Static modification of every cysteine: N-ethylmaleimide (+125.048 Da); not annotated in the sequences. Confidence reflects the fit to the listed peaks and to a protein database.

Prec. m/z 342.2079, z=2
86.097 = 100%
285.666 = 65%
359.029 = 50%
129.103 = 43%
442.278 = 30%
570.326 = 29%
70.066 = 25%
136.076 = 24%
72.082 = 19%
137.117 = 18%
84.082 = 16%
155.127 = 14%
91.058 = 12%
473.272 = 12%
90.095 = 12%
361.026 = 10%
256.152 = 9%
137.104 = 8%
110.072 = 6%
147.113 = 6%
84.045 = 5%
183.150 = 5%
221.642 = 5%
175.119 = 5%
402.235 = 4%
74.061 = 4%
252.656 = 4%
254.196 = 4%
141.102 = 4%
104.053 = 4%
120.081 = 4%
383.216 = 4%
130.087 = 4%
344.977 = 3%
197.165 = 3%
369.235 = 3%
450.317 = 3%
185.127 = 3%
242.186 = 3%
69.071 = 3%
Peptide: LPATGPK, 95%
Modified residues: none
Theoretical neutral mass: 682.4014 Da
Matched intensity: 54%
Cleavages seen: 4 of 6
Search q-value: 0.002
From protein: LD38689p (TTLL12, Q7JVG6)
Taxon: Drosophila melanogaster
Neutral mass: 682.401 Da
Stretches of unproven order: T4-P6
Labelled peaks:
70.066  immonium P
74.061  immonium T
84.082  immonium K-NH3
86.097  immonium L/I
129.103  y(1)-H2O
130.087  y(1)-NH3
147.113  y(1)
183.150  a(2)
285.666  y(6) 2+
402.235  y(4)
473.272  y(5)
570.326  y(6)

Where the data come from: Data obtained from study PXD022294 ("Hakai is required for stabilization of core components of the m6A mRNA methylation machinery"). The biological source of the sample is Drosophila melanogaster. The sample: strain: S2R+; material: cells; silac mix: Hakai knockdown (heavy) vs lacZ control knockdown (light), forward. Digestion of the proteins employed trypsin. Precursors were fragmented using HCD; instrument: Q Exactive Plus.